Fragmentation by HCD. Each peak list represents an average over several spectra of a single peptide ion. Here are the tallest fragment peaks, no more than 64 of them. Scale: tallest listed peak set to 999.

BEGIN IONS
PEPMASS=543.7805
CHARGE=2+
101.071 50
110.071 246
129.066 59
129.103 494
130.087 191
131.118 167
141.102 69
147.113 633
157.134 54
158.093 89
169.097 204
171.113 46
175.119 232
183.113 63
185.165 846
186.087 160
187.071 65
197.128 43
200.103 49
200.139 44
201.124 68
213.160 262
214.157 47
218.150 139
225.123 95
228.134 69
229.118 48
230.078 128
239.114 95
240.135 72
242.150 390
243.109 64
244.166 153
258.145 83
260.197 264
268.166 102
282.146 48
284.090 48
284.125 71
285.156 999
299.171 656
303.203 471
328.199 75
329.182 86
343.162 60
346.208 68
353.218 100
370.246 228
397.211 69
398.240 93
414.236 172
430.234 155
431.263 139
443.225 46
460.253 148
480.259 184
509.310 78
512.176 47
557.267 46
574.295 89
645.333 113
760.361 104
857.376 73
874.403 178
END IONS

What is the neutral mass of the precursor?
Evaluating 2 × (m/z − 1.00728) gives 1085.546 Da.

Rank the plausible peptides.
VLNDANNQAK
Confidence: 99%

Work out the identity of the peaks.
147.11 → y1
218.15 → y2
346.21 → y3
460.25 → y4
574.30 → y5
645.33 → y6
760.36 → y7
874.40 → y8
213.16 → b2
129.10 → y1-H2O
130.09 → y1-NH3
200.14 → y2-H2O
201.12 → y2-NH3
328.20 → y3-H2O
329.18 → y3-NH3
443.23 → y4-NH3
557.27 → y5-NH3
857.38 → y8-NH3
185.17 → a2
343.16 → internal LND
101.07 → Q immonium

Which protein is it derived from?
D-galactose/methyl-galactoside binding periplasmic protein MglB (mglB, P0AEE5), residues 277 to 286.

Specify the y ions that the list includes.
y1, y2, y3, y4, y5, y6, y7 and y8.

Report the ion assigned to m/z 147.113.
The signal at m/z 147.113 corresponds to y1, namely the last residue (K), charge 1+.

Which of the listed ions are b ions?
b2.